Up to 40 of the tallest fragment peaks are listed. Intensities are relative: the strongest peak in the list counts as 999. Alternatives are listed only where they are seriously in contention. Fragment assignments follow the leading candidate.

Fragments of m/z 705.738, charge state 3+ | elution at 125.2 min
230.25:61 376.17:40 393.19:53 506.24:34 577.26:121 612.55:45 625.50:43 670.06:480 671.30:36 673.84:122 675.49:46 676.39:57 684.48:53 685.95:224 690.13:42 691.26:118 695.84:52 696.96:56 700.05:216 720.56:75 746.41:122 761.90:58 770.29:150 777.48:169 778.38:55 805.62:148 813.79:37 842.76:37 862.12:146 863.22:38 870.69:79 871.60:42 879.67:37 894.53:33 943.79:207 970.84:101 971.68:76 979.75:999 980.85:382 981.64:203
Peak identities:
mz,ion
376.17,y1
577.26,y3
676.39,y4
777.48,y5
625.50,y7^2
761.90,y9^2
805.62,y10^2
393.19,b1
506.24,b2
612.55,b6^2
670.06,b7^2
720.56,b8^2
770.29,b9^2
870.69,b11^2
700.05,p-H2O^3
778.38,y5 iso1
Proposed peptide: (+229.16)-YLSLC(+57.02)K(+229.16)DTVSNK(+229.16)
Estimated probability: 0.99
Mods: a TMT 6/10/11-plex tag on the N-terminus, carbamidomethylation on C5, a TMT 6/10/11-plex tag on K6 and a TMT 6/10/11-plex tag on K12
Theoretical neutral mass: 2114.2014 Da
Matched intensity: 36%
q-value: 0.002
Measured neutral mass: 2114.192 Da
Residues the ladder does not order: L4-C5, S10-N11

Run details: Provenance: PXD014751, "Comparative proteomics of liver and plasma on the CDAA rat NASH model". The sample comes from Rattus norvegicus. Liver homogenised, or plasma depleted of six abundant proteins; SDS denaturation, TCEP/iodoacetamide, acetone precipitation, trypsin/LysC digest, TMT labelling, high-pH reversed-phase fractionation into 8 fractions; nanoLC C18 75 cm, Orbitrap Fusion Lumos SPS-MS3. Experimental condition: strain: Han Wistar (RjHan:WI); time: 12 weeks on diet; diet: CDAA and CSAA animals mixed in one TMT plex. Protease: trypsin. The spectra come from Orbitrap Fusion Lumos, and fragmentation was by CID. Fragment m/z values are accurate only to about 0.5.